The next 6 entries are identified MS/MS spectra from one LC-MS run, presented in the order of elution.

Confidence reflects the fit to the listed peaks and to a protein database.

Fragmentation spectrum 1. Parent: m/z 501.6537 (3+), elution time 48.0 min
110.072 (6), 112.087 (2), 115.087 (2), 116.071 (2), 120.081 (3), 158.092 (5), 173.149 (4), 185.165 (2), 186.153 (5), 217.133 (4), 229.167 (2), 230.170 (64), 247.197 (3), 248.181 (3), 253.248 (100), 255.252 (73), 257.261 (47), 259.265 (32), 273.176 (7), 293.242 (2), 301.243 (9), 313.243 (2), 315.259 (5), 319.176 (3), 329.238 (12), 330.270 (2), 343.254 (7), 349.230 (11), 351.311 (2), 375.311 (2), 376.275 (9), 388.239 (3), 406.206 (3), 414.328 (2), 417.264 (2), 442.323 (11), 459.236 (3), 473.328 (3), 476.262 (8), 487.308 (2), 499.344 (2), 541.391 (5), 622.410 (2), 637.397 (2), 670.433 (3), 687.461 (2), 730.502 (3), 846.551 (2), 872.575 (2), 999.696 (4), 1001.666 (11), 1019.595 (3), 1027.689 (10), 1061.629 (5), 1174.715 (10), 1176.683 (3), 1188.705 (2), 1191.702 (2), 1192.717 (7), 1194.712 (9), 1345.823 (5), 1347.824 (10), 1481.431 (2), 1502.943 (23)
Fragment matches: 476.262 y4+, 417.264 y5++ +K(+229.16), 1061.629 y7+ +VE, 1174.715 y8+ +I, 329.238 b1+ +(+229.16)-V, 442.323 b2+ +I, 541.391 b3+ +V, 670.433 b4+ +E, 1027.689 b5+ +K(+229.16), 158.092 y1-NH3+, 459.236 y4-NH3+, 301.243 a1+, 414.328 a2+, 999.696 a5+, 1502.943 precursor+, 112.087 immonium R-NH3, 120.081 immonium F, 230.170 whole tag
Putative peptide: (+229.16)-VIVEK(+229.16)PFGR (confidence 90%)
Intensity explained: 30%
Precursor neutral mass: 1501.939 Da

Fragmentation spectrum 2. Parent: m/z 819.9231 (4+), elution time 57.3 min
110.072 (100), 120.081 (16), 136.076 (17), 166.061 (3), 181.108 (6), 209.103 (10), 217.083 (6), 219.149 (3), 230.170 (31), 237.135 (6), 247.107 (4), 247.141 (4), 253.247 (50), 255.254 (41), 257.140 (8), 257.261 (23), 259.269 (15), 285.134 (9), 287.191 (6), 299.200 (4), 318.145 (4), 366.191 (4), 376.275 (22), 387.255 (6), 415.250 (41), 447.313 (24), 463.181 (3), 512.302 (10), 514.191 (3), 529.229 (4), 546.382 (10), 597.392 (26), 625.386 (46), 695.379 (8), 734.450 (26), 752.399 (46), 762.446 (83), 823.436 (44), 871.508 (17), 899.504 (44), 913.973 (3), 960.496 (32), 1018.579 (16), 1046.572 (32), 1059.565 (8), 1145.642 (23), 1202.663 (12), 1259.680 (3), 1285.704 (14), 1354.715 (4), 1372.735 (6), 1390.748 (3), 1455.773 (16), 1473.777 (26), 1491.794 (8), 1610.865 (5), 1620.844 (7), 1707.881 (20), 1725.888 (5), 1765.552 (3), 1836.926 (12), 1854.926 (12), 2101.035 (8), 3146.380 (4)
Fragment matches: 376.275 y1+ +K[+229.1629], 447.313 y2+ +A, 546.382 y3+ +V, 695.379 y4+ +C[+45.9877], 752.399 y5+ +G, 823.436 y6+ +A, 960.496 y7+ +H, 1059.565 y8+ +V, 1259.680 y10+ +TV, 287.191 b1+ +[+229.1629]-G, 415.250 b2+ +Q, 512.302 b3+ +P, 625.386 b4+ +I, 762.446 b5+ +H, 899.504 b6+ +H, 1046.572 b7+ +F, 1145.642 b8+ +V, 1202.663 b9+ +G, 1390.748 b11+ +TS, 1491.794 b12+ +T, 1725.888 b14+ +FS, 1854.926 b15+ +E, 1285.704 b10-H2O+, 1372.735 b11-H2O+, 1473.777 b12-H2O+, 1620.844 b13-H2O+, 1707.881 b14-H2O+, 1836.926 b15-H2O+, 2101.035 b17-H2O+, 387.255 a2+, 597.392 a4+, 734.450 a5+, 871.508 a6+, 1018.579 a7+, 181.108 int HA-CO, 209.103 int HA, 217.083 int SE, 237.135 int VH, 257.140 int HF-CO, 285.134 int HF, 110.072 immonium H, 120.081 immonium F, 136.076 immonium Y, 230.170 whole tag
Putative peptide: [+229.1629]-GQPIHHFVGTSTFSEYTVVHAGC[+45.9877]VAK[+229.1629] (confidence 90%)
Precursor neutral mass: 3275.663 Da

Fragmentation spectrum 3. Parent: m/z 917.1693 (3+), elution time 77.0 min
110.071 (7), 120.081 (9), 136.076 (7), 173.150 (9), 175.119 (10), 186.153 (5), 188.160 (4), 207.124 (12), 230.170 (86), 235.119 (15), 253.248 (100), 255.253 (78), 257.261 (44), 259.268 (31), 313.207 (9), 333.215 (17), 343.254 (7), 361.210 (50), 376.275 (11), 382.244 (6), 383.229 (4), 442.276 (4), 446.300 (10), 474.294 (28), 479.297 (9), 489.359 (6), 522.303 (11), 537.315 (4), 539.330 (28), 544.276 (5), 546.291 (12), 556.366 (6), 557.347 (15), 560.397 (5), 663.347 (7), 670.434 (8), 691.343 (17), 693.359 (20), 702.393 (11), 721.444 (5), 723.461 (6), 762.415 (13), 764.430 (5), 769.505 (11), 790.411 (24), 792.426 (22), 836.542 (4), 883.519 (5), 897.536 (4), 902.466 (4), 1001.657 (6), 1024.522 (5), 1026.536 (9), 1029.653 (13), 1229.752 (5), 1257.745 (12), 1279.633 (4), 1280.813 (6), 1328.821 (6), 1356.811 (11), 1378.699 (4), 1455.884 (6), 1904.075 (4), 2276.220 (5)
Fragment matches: 175.119 y1+ +R, 442.276 y4+ +PLG, 539.330 y5+ +P, 702.393 y6+ +Y, 2276.220 y18+, 361.210 b1+ +(+229.16)-M, 474.294 b2+ +I, 1029.653 b5+ +PTK(+229.16), 1257.745 b7+ +PM, 1356.811 b8+ +V, 1455.884 b9+ +V, 522.303 y5-NH3+, 333.215 a1+, 446.300 a2+, 1001.657 a5+, 1229.752 a7+, 1328.821 a8+, 556.366 int PTK(+229.16), 120.081 immonium F, 136.076 immonium Y, 230.170 whole tag
Putative peptide: (+229.16)-MIPTK(+229.16)PMVVETFSQYPPLGR (confidence 90%)
Intensity explained: 37%
Precursor neutral mass: 2748.486 Da

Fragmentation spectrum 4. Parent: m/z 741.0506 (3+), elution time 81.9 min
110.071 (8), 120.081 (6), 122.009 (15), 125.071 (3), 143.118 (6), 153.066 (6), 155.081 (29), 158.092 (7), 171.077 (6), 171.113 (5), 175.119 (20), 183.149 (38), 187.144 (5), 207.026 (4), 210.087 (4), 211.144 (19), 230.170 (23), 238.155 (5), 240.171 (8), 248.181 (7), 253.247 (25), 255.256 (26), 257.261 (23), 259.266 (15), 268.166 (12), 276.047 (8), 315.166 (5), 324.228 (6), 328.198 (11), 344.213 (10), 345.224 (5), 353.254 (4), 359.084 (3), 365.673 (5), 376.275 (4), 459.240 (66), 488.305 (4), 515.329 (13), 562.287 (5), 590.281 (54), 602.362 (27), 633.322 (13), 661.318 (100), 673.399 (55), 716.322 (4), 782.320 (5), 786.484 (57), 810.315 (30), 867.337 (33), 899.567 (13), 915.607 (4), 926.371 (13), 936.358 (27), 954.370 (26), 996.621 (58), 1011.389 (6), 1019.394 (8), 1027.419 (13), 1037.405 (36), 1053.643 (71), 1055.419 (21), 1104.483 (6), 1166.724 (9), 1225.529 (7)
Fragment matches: 175.119 y1+ +R, 345.224 y3+ +GI, 515.329 y5+ +GI, 602.362 y6+ +S, 673.399 y7+ +A, 786.484 y8+ +L, 899.567 y9+ +I, 996.621 y10+ +P, 1053.643 y11+ +G, 1166.724 y12+ +I, 344.213 b1+ +[+229.1629]-N, 459.240 b2+ +D, 590.281 b3+ +M, 661.318 b4+ +A, 810.315 b5+ +C[+45.9877], 867.337 b6+ +G, 954.370 b7+ +S, 1055.419 b8+ +T, 1225.529 b10+ +IG, 158.092 y1-NH3+, 328.198 y3-NH3+, 936.358 b7-H2O+, 1037.405 b8-H2O+, 562.287 a3+, 633.322 a4+, 782.320 a5+, 926.371 a7+, 1027.419 a8+, 143.118 int IG-CO, 155.081 int GP, 171.113 int IG, 183.149 int PI-CO, 207.026 int C[+45.9877]G, 211.144 int PI, 268.166 int IGP, 315.166 int SGIG, 324.228 int PIL, 230.170 whole tag
Putative peptide: [+229.1629]-NDMAC[+45.9877]GSTIGPILASGIGIR (confidence 90%)
Precursor neutral mass: 2220.130 Da

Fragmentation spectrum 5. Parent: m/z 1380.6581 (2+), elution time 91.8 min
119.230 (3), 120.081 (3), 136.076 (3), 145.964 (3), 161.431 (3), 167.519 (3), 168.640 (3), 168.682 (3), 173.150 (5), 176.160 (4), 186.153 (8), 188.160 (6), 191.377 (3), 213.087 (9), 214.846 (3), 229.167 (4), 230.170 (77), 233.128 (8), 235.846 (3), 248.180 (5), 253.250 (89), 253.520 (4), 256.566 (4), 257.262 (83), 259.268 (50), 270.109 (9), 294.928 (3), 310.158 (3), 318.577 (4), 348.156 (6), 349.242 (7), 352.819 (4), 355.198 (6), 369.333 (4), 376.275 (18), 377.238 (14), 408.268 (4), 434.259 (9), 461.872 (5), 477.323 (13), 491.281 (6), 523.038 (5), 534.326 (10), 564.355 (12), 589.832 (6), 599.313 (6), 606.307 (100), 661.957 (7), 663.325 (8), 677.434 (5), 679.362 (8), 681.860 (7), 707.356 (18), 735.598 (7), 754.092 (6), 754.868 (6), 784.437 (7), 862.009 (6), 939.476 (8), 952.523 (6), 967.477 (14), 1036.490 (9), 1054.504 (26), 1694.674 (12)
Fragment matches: 376.275 y1+ +K[+229.1629], 477.323 y2+ +T, 564.355 y3+ +S, 784.437 y5+ +GY, 377.238 b1+ +[+229.1629]-F, 434.259 b2+ +G, 491.281 b3+ +G, 606.307 b4+ +D, 707.356 b5+ +T, 967.477 b7+ +PY, 1054.504 b8+ +S, 1036.490 b8-H2O+, 349.242 a1+, 679.362 a5+, 939.476 a7+, 270.109 int GPD, 348.156 int PYS, 120.081 immonium F, 136.076 immonium Y, 230.170 whole tag
Putative peptide: [+229.1629]-FGGDTPYSIMFGPDIC[+45.9877]GYSTK[+229.1629] (confidence 90%)
Precursor neutral mass: 2759.302 Da

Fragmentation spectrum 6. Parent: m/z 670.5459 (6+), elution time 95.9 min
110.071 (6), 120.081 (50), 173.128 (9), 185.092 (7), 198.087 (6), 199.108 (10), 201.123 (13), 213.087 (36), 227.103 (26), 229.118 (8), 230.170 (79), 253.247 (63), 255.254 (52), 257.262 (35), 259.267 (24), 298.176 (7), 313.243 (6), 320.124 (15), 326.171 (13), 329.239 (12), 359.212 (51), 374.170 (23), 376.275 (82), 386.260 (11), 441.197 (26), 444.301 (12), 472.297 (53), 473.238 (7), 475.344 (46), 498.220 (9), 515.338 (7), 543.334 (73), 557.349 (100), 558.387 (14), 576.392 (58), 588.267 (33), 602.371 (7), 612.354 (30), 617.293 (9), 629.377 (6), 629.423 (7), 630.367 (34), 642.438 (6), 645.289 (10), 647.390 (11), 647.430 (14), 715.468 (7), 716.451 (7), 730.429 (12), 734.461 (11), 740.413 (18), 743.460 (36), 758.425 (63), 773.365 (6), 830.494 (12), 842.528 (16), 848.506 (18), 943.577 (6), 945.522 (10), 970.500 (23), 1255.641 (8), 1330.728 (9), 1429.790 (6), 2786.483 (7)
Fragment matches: 376.275 y1+ +K(+229.16), 475.344 y2+ +V, 576.392 y3+ +T, 647.430 y4+ +A, 734.461 y5+ +S, 848.506 y6+ +N, 359.212 b1+ +(+229.16)-E, 472.297 b2+ +L, 543.334 b3+ +A, 630.367 b4+ +S, 758.425 b5+ +Q, 970.500 b7+ +PD, 1255.641 b10+ +IDG, 558.387 y3-H2O+, 629.423 y4-H2O+, 716.451 y5-H2O+, 830.494 y6-H2O+, 943.577 y7-H2O+, 612.354 b4-H2O+, 740.413 b5-H2O+, 444.301 a2+, 515.338 a3+, 602.371 a4+, 730.429 a5+, 173.128 int SL-CO, 185.092 int PD-CO, 199.108 int PE-CO, 201.123 int SL, 213.087 int PD, 227.103 int PE, 229.118 int DI, 320.124 int DGF, 326.171 int PDI, 374.170 int PEF, 441.197 int PDID, 473.238 int PEFV, 498.220 int PDIDG, 588.267 int PEFVD, 645.289 int PDIDGF, 120.081 immonium F, 230.170 whole tag
Putative peptide: (+229.16)-ELASQPDIDGFLVGGASLK(+229.16)PEFVDIINSATVK(+229.16) (confidence 90%)
Intensity explained: 70%
Precursor neutral mass: 4017.232 Da

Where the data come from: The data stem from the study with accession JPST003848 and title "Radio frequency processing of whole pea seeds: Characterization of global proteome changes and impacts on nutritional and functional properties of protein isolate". Species: Lathyrus oleraceus subsp. oleraceus. Sample conditions: material: seed protein isolate. Protease used: trypsin. Mass spectrometer: Q Exactive.